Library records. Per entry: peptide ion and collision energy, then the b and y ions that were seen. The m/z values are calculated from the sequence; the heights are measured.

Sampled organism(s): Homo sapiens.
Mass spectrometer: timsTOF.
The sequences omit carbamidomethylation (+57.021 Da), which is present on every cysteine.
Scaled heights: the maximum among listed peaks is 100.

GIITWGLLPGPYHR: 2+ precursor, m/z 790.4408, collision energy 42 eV
moz = 284.197, h = 23, ann = b3
moz = 385.245, h = 19, ann = b4
moz = 571.324, h = 15, ann = b5
moz = 628.345, h = 14, ann = b6
moz = 629.315, h = 19, ann = y5
moz = 726.368, h = 100, ann = y6
moz = 741.429, h = 19, ann = b7
moz = 839.452, h = 15, ann = y7
moz = 854.513, h = 7, ann = b8
moz = 952.536, h = 11, ann = y8
moz = 1009.558, h = 23, ann = y9
moz = 1195.637, h = 8, ann = y10
moz = 1296.685, h = 13, ann = y11

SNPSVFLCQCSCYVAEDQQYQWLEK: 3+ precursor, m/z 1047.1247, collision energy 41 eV
moz = 276.155, h = 60, ann = y2
moz = 386.167, h = 8, ann = b4
moz = 389.239, h = 50, ann = y3
moz = 485.235, h = 35, ann = b5
moz = 575.319, h = 37, ann = y4
moz = 619.296, h = 95, ann = y9²⁺
moz = 632.304, h = 35, ann = b6
moz = 703.377, h = 100, ann = y5
moz = 745.388, h = 40, ann = b7
moz = 768.870, h = 72, ann = y12²⁺
moz = 866.441, h = 41, ann = y6
moz = 905.419, h = 32, ann = b8
moz = 930.417, h = 39, ann = y14²⁺
moz = 994.499, h = 35, ann = y7
moz = 1033.477, h = 8, ann = b9
moz = 1053.948, h = 44, ann = y16²⁺
moz = 1122.558, h = 46, ann = y8
moz = 1197.993, h = 31, ann = y18²⁺
moz = 1280.540, h = 15, ann = b11
moz = 1366.627, h = 21, ann = y10
moz = 1437.664, h = 17, ann = y11

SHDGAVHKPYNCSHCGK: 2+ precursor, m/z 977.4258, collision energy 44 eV
moz = 340.125, h = 46, ann = b3
moz = 364.165, h = 36, ann = y3
moz = 468.184, h = 70, ann = b5
moz = 501.224, h = 65, ann = y4
moz = 567.252, h = 56, ann = b6
moz = 588.256, h = 27, ann = y5
moz = 704.311, h = 54, ann = b7
moz = 748.286, h = 40, ann = y6
moz = 832.406, h = 100, ann = b8
moz = 862.329, h = 36, ann = y7
moz = 929.459, h = 49, ann = b9
moz = 1092.522, h = 46, ann = b10
moz = 1122.446, h = 65, ann = y9
moz = 1206.565, h = 41, ann = b11
moz = 1250.541, h = 46, ann = y10
moz = 1387.599, h = 36, ann = y11
moz = 1486.668, h = 33, ann = y12

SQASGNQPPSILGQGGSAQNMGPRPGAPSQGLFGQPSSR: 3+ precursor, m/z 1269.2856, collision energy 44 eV
moz = 446.238, h = 53, ann = y8²⁺
moz = 545.231, h = 65, ann = b6
moz = 631.316, h = 58, ann = y6
moz = 673.290, h = 46, ann = b7
moz = 770.343, h = 44, ann = b8
moz = 898.464, h = 100, ann = y18²⁺
moz = 1180.596, h = 32, ann = b12
moz = 1221.091, h = 56, ann = y25²⁺
moz = 1273.612, h = 23, ann = b27²⁺
moz = 1567.283, h = 67, ann = y32²⁺

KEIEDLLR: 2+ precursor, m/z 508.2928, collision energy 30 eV
moz = 401.287, h = 79, ann = y3
moz = 516.314, h = 53, ann = y4
moz = 615.298, h = 27, ann = b5
moz = 645.357, h = 77, ann = y5
moz = 728.383, h = 45, ann = b6
moz = 758.441, h = 58, ann = y6
moz = 887.483, h = 100, ann = y7

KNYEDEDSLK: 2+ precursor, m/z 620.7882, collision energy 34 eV
moz = 260.197, h = 77, ann = y2
moz = 406.208, h = 60, ann = b3
moz = 462.256, h = 56, ann = y4
moz = 535.251, h = 80, ann = b4
moz = 591.298, h = 44, ann = y5
moz = 650.278, h = 48, ann = b5
moz = 706.325, h = 100, ann = y6
moz = 835.368, h = 100, ann = y7
moz = 894.348, h = 55, ann = b7
moz = 981.380, h = 45, ann = b8
moz = 998.431, h = 64, ann = y8
moz = 1112.474, h = 98, ann = y9

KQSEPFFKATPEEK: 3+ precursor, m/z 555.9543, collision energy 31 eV
moz = 344.193, h = 21, ann = b3
moz = 401.719, h = 100, ann = y7²⁺
moz = 473.235, h = 30, ann = b4
moz = 475.253, h = 43, ann = y8²⁺
moz = 502.251, h = 47, ann = y4
moz = 597.314, h = 24, ann = y10²⁺
moz = 603.298, h = 16, ann = y5
moz = 661.835, h = 48, ann = y11²⁺
moz = 674.336, h = 22, ann = y6
moz = 717.357, h = 25, ann = b6
moz = 760.375, h = 5, ann = b13²⁺
moz = 802.430, h = 25, ann = y7
moz = 949.499, h = 19, ann = y8
moz = 1193.620, h = 26, ann = y10

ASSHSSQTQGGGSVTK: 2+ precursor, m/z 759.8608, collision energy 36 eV
moz = 383.167, h = 42, ann = b4
moz = 470.199, h = 42, ann = b5
moz = 685.290, h = 100, ann = b7
moz = 733.384, h = 16, ann = y8
moz = 786.338, h = 69, ann = b8
moz = 834.432, h = 84, ann = y9
moz = 1049.522, h = 80, ann = y11
moz = 1136.554, h = 33, ann = y12
moz = 1172.493, h = 65, ann = b13

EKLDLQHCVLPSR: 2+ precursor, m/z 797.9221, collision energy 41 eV
moz = 359.204, h = 100, ann = y3
moz = 371.229, h = 78, ann = b3
moz = 486.256, h = 54, ann = b4
moz = 571.356, h = 99, ann = y5
moz = 599.340, h = 66, ann = b5
moz = 731.387, h = 33, ann = y6
moz = 868.446, h = 79, ann = y7
moz = 996.504, h = 11, ann = y8
moz = 1236.641, h = 36, ann = b10

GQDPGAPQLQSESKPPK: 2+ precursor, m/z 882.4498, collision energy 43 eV
moz = 244.166, h = 43, ann = y2
moz = 301.114, h = 51, ann = b3
moz = 341.218, h = 50, ann = y3
moz = 526.226, h = 100, ann = b6
moz = 772.420, h = 62, ann = y7
moz = 900.479, h = 46, ann = y8
moz = 1013.563, h = 33, ann = y9
moz = 1141.621, h = 28, ann = y10
moz = 1238.674, h = 24, ann = y11
moz = 1366.733, h = 17, ann = y13
moz = 1463.785, h = 30, ann = y14

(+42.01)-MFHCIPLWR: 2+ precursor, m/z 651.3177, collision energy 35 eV
moz = 361.198, h = 58, ann = y2
moz = 458.186, h = 63, ann = b3
moz = 571.335, h = 100, ann = y4
moz = 618.216, h = 11, ann = b4
moz = 684.419, h = 28, ann = y5
moz = 731.300, h = 94, ann = b5
moz = 844.450, h = 93, ann = y6
moz = 941.437, h = 52, ann = b7
moz = 981.509, h = 63, ann = y7

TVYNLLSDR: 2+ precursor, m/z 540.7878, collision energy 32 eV
moz = 377.178, h = 38, ann = y3
moz = 478.230, h = 23, ann = b4
moz = 490.262, h = 20, ann = y4
moz = 603.346, h = 63, ann = y5
moz = 717.389, h = 64, ann = y6
moz = 880.452, h = 100, ann = y7
moz = 979.521, h = 56, ann = y8

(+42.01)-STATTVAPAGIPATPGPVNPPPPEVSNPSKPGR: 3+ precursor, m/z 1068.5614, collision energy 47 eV
moz = 302.135, h = 92, ann = b3
moz = 329.193, h = 54, ann = y3
moz = 403.182, h = 36, ann = b4
moz = 457.288, h = 40, ann = y4
moz = 504.230, h = 60, ann = b5
moz = 603.298, h = 69, ann = b6
moz = 632.836, h = 38, ann = y12²⁺
moz = 641.373, h = 37, ann = y6
moz = 674.336, h = 36, ann = b7
moz = 681.362, h = 34, ann = y13²⁺
moz = 729.889, h = 16, ann = y14²⁺
moz = 771.388, h = 42, ann = b8
moz = 842.425, h = 26, ann = b9
moz = 941.516, h = 36, ann = y9
moz = 1096.577, h = 21, ann = y22²⁺
moz = 1181.629, h = 43, ann = y24²⁺
moz = 1265.674, h = 100, ann = y26²⁺
moz = 1301.193, h = 73, ann = y27²⁺
moz = 1350.727, h = 39, ann = y28²⁺
moz = 1401.251, h = 21, ann = y29²⁺
moz = 1572.813, h = 6, ann = y15